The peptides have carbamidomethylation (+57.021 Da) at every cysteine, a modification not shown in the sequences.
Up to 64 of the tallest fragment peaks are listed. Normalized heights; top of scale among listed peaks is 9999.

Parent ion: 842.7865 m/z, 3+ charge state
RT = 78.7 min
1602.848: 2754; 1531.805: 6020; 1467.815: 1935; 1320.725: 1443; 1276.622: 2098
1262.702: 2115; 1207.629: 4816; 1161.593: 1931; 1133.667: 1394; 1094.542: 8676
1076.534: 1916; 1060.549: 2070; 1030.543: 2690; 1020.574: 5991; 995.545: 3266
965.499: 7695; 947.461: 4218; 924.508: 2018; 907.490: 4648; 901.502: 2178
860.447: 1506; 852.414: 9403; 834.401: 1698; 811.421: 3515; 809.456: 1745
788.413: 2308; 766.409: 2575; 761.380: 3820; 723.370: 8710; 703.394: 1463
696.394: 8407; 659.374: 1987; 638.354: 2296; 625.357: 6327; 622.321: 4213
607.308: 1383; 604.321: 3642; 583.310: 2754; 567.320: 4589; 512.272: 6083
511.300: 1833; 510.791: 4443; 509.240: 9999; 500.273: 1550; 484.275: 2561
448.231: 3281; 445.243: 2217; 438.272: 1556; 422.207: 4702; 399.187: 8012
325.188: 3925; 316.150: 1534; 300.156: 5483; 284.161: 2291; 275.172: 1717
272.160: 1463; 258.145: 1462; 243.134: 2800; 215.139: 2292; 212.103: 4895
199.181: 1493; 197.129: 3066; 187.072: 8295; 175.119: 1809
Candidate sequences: {"DALPVSDIIAPNLLELETLSM[Oxidation]QK": 0.99}
Formula: C111H188N26O38S | Precursor mass error: +3.1 ppm | Share of listed intensity explained: 73% | From protein: Pyridoxal kinase PdxY (pdxY, Q7N3W7) | Organism: Photorhabdus laumondii
Fragment assignments: b2 187.072 | internal-PV 197.129 | internal-PN 212.103 | internal-TL 215.139 | internal-LE 243.134 | y2-NH3 258.145 | a3 272.160 | y2 275.172 | internal-PVS 284.161 | b3 300.156 | internal-SDI 316.150 | internal-PNL 325.188 | internal-PVSD 399.187 | y3 422.207 | internal-PNLL 438.272 | y4-CH4SO 445.243 | y4 509.240 | internal-PVSDI 512.272 | internal-PNLLE 567.320 | b6 583.310 | y10++ 604.321 | y5 622.321 | internal-PVSDII 625.357 | y6-CH4SO 659.374 | y6 723.370 | y13++ 766.409 | y7-CH4SO 788.413 | b8 811.421 | y7-H2O 834.401 | y7 852.414 | y8-CH4SO 901.502 | b9 924.508 | y8 965.499 | b10 995.545 | y9-CH4SO 1030.543 | y9-H2O 1076.534 | y9 1094.542 | y10 1207.629 | y13-CH4SO 1467.815 | y13 1531.805 | y14 1602.848

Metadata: Sampled organism(s): Photorhabdus laumondii. Proteins were cut into peptides with trypsin. Recorded on Q Exactive.